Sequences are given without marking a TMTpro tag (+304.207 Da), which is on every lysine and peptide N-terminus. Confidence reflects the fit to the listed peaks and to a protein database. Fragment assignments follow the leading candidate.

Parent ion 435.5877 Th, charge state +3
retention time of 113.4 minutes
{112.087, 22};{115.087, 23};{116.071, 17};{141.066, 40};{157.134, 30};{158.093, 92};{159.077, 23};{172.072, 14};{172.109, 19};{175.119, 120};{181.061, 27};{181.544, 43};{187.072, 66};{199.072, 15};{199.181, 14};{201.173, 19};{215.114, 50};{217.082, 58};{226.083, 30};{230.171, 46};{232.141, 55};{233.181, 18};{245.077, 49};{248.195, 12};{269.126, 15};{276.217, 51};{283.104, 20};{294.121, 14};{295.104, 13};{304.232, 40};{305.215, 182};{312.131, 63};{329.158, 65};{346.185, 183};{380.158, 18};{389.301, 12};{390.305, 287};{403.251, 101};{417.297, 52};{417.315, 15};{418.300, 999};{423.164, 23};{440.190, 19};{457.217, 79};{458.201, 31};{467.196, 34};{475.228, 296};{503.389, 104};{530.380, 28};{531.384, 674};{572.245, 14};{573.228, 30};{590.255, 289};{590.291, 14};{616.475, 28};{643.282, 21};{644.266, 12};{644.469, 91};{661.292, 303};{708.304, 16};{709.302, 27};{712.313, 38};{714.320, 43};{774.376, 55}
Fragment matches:
175.119 y1+
232.141 y2+
346.185 y3+
475.228 y4+
590.255 y5+
661.292 y6+
774.376 y7+
418.300 b1+
531.384 b2+
644.469 b3+
158.093 y1-NH3+
215.114 y2-NH3+
329.158 y3-NH3+
457.217 y4-H2O+
458.201 y4-NH3+
572.245 y5-H2O+
573.228 y5-NH3+
643.282 y6-H2O+
644.266 y6-NH3+
390.305 a1+
503.389 a2+
616.475 a3+
159.077 internal-AD-CO
172.072 internal-NG
187.072 internal-AD
217.082 internal-DE-CO
245.077 internal-DE
112.087 imm R-NH3
305.215 tag ion
Top hit: LLLADENGR, 99%
Molecular formula: C50[13C]7H98N14[15N]2O18 | Theoretical neutral mass: 1303.7421 Da | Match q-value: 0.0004 | Taxon: Mus musculus | Observed mass: 1303.741 Da | Order not fixed by the main ion series: none

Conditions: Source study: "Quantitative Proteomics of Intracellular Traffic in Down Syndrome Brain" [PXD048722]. Sample origin: Mus musculus. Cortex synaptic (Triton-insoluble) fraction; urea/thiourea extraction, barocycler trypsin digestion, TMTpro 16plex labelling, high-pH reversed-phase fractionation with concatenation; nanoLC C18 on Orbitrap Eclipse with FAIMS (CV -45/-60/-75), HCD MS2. Conditions of this sample: strain: Ts65Dn x B6C3F1 offspring; material: cerebral cortex synaptic fraction; extract: Triton-insoluble synaptic fraction. enzyme=trypsin.